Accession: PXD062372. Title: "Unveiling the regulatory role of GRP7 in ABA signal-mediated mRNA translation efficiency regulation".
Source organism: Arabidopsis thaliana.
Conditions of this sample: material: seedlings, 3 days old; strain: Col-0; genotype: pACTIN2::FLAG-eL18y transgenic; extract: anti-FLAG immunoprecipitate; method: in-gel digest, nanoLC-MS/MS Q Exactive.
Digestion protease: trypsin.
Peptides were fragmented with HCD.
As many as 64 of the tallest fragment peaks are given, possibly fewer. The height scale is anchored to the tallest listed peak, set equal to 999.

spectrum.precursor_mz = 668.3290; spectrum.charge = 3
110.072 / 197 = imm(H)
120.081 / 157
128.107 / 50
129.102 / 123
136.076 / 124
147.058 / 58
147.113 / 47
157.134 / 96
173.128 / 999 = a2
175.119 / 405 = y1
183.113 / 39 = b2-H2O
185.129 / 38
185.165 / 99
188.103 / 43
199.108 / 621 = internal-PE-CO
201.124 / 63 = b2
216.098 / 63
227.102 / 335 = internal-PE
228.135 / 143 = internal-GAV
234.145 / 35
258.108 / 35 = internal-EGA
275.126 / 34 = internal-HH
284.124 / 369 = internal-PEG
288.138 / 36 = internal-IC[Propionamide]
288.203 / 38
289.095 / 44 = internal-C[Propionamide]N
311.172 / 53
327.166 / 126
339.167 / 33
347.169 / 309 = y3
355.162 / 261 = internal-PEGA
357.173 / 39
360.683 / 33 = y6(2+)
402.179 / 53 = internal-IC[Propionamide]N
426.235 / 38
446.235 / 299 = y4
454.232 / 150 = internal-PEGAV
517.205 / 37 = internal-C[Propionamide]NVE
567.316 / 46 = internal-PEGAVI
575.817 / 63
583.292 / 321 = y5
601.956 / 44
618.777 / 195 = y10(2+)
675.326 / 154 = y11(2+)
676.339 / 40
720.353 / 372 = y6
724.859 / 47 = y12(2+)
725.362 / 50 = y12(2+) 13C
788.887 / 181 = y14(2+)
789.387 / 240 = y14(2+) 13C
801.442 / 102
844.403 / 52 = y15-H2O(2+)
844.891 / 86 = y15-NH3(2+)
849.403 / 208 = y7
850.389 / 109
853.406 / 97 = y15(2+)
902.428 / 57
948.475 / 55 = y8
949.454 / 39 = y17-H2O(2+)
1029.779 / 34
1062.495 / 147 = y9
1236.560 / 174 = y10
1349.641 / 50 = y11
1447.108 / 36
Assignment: SIPEGAVIC[Propionamide]NVEHHVGDR 0.90
Elemental formula: C84H135N27O28S
Mass error: -1.9 ppm
Source protein: Large ribosomal subunit protein uL2x (RPL8C, Q42064)
Position in protein: 106-123
Species: Arabidopsis thaliana
Precursor neutral mass: 2001.965 Da
Stretches of unproven order: S1-I2, G5-A6, G16-D17